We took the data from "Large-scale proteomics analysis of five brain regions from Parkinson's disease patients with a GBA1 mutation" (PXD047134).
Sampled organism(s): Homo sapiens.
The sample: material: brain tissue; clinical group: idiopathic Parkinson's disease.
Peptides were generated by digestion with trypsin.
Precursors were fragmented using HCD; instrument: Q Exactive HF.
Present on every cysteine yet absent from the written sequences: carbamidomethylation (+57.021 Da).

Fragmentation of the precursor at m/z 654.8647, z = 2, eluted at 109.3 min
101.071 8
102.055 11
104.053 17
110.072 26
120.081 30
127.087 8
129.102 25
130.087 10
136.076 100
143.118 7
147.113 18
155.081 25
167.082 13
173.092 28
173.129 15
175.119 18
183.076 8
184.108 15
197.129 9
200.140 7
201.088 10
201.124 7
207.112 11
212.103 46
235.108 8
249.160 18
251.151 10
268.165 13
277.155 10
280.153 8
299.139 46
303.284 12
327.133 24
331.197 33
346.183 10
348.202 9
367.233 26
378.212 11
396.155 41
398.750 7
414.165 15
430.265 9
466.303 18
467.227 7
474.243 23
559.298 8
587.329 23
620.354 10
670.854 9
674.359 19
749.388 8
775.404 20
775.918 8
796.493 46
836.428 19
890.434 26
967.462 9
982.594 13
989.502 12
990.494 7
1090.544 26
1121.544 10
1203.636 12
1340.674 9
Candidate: YYSVPVAVVPSK - confident
Modified residues: none; Formula: C63H97N13O17; Error: +1.8 ppm; Matched intensity: 39%; Cleavages seen: 6 of 11; Neutral mass: 1307.715 Da
Marked peaks: 129.102 = y1-H2O; 130.087 = y1-NH3; 136.076 = imm. Y; 147.113 = y1; 268.165 = internal PVA; 299.139 = a2; 327.133 = b2; 331.197 = y3; 367.233 = internal VPVA; 396.155 = b3-H2O; 398.750 = y8(2+); 414.165 = b3; 430.265 = y4; 466.303 = internal PVAVV; 796.493 = y8; 982.594 = y10
Probable co-eluting peptide: EAPNPIHLTVDTSLQNGR, 3+, precursor 654.67. Ions: 175.119 = y1; 201.088 = b2; 346.183 = y3; 474.243 = y4; 587.329 = y5; 674.359 = y6; 775.404 = y7; 890.434 = y8; 989.502 = y9; 1090.544 = y10; 1203.636 = y11